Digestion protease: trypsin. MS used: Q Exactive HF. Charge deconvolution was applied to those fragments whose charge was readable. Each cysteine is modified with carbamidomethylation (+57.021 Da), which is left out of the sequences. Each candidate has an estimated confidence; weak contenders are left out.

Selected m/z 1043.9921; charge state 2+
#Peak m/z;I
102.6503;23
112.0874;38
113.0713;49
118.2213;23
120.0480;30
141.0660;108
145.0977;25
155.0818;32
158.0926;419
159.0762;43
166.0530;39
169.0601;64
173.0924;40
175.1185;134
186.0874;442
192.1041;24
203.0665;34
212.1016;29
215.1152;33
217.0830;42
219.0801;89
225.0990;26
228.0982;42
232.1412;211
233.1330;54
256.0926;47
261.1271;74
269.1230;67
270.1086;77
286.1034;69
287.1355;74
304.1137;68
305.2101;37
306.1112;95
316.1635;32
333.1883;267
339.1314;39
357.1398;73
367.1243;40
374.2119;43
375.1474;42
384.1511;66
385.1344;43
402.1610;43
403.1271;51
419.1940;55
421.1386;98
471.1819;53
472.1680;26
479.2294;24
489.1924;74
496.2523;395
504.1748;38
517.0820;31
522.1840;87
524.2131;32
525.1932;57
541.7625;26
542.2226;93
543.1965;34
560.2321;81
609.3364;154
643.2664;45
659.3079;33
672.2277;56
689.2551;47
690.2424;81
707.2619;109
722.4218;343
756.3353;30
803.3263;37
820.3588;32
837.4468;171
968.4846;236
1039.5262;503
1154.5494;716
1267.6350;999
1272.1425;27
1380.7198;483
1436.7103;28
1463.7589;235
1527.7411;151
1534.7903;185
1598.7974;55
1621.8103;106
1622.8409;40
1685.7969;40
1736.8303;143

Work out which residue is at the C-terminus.
The residue is arginine (R).

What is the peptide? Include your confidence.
{"NATDSAM[Oxidation]IIDAMDLLYTGR": 0.99}

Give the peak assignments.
[(1267.6350, "y11"), (1154.5494, "y10"), (1039.5262, "y9"), (1380.7198, "y12"), (186.0874, "b2"), (158.0926, "a2"), (496.2523, "y4"), (722.4218, "y6"), (333.1883, "y3"), (968.4846, "y8"), (1463.7589, "y13-CH4SO"), (232.1412, "y2"), (1534.7903, "y14-CH4SO"), (837.4468, "y7"), (609.3364, "y5"), (1527.7411, "y13"), (175.1185, "y1"), (707.2619, "b7"), (141.0660, "int SA-H2O"), (421.1386, "int DSAM[Oxidation]"), (306.1112, "int SAM[Oxidation]"), (542.2226, "b6-H2O"), (219.0801, "int AM[Oxidation]"), (560.2321, "b6"), (690.2424, "b7-NH3"), (270.1086, "b3-NH3"), (287.1355, "b3"), (261.1271, "int M[Oxidation]I"), (489.1924, "b5"), (286.1034, "int TDS-H2O"), (304.1137, "int TDS"), (269.1230, "b3-H2O"), (384.1511, "b4-H2O"), (169.0601, "b2-NH3"), (1598.7974, "y14"), (419.1940, "int SAM[Oxidation]I"), (233.1330, "int M[Oxidation]I-CO"), (471.1819, "b5-H2O"), (689.2551, "b7-H2O"), (643.2664, "b7-CH4SO"), (159.0762, "int SA"), (374.2119, "int M[Oxidation]II"), (385.1344, "b4-NH3"), (402.1610, "b4"), (217.0830, "int TD"), (173.0924, "int AT"), (112.0874, "Imm-R-NH3"), (803.3263, "b8-NH3"), (543.1965, "b6-NH3"), (203.0665, "int DS"), (215.1152, "y2-NH3"), (316.1635, "y3-NH3"), (155.0818, "int AT-H2O"), (820.3588, "b8"), (472.1680, "b5-NH3"), (145.0977, "int AT-CO"), (479.2294, "y4-NH3")]

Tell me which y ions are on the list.
y1, y2, y3, y4, y5, y6, y7, y8, y9, y10, y11, y12, y13 and y14.

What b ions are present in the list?
b2, b3, b4, b5, b6, b7 and b8.